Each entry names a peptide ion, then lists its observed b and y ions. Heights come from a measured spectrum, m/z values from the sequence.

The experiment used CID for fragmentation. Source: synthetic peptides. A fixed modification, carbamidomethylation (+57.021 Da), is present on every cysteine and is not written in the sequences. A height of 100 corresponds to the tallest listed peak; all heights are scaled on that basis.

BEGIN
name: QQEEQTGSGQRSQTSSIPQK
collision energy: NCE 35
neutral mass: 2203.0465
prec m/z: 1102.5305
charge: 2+
# m/z  relative abundance %  Annotation
372.224  100.0  y3+
386.167  0.4  b3+
485.308  7.0  y4+
515.210  2.5  b4+
566.309  0.3  y10++
572.340  9.3  y5+
643.268  0.5  b5+
659.372  10.7  y6+
702.365  1.1  y13++
722.824  1.0  b13++
730.876  1.2  y14++
744.316  1.2  b6+
760.420  9.1  y7+
781.400  4.6  y15++
801.337  1.6  b7+
816.864  0.6  b15++
845.429  21.3  y16++
888.369  6.0  b8+
888.479  6.0  y8+
909.951  29.3  y17++
945.391  0.8  b9+
965.448  8.5  b18++
974.472  15.7  y18++
975.511  17.4  y9+
1029.478  20.2  b19++
1038.501  12.8  y19++
1073.449  2.1  b10+
1131.612  7.3  y10+
1229.551  5.9  b11+
1259.670  2.0  y11+
1316.583  12.0  b12+
1316.692  12.0  y12+
1403.724  2.8  y13+
1444.641  5.8  b13+
1460.745  10.4  y14+
1545.689  4.6  b14+
1561.793  8.8  y15+
1632.721  6.3  b15+
1689.851  7.6  y16+
1719.753  6.7  b16+
1818.894  4.3  y17+
1832.837  87.6  b17+
END

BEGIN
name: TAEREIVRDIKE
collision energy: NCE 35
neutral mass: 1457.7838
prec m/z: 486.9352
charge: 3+
# m/z  relative abundance %  Annotation
148.060  5.9  y1+
173.092  6.7  b2+
195.123  0.5  y3++
229.622  0.1  b4++
276.155  3.1  y2+
294.143  0.4  b5++
302.135  1.9  b3+
330.687  0.2  y5++
350.685  0.5  b6++
380.222  1.7  y6++
389.239  19.9  y3+
400.219  1.2  b7++
436.764  5.9  y7++
458.236  4.9  b4+
478.270  5.7  b8++
501.285  0.7  y8++
504.266  0.6  y4+
535.783  100.0  b9++
579.336  6.5  y9++
587.278  6.3  b5+
592.325  14.5  b10++
643.857  6.2  y10++
656.373  87.5  b11++
660.367  1.0  y5+
679.375  2.8  y11++
700.362  1.4  b6+
759.436  0.9  y6+
799.431  0.9  b7+
872.520  0.1  y7+
955.532  0.2  b8+
1001.563  0.1  y8+
END

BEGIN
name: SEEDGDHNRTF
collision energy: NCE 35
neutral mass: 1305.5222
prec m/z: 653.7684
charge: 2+
# m/z  relative abundance %  Annotation
217.082  11.4  b2+
267.134  3.2  y2+
337.672  7.6  y5++
346.124  5.0  b3+
385.633  0.8  b7++
395.186  1.6  y6++
423.235  27.3  y3+
423.696  27.3  y7++
461.151  11.9  b4+
481.210  25.6  y8++
518.173  1.3  b5+
520.705  45.7  b9++
537.278  100.0  y4+
545.731  43.7  y9++
571.229  55.8  b10++
610.252  6.6  y10++
633.200  9.4  b6+
674.337  42.1  y5+
770.259  19.3  b7+
789.364  9.8  y6+
846.385  52.7  y7+
884.302  6.8  b8+
961.412  26.0  y8+
1040.403  6.4  b9+
1090.455  14.1  y9+
1141.450  0.5  b10+
1219.497  0.1  y10+
END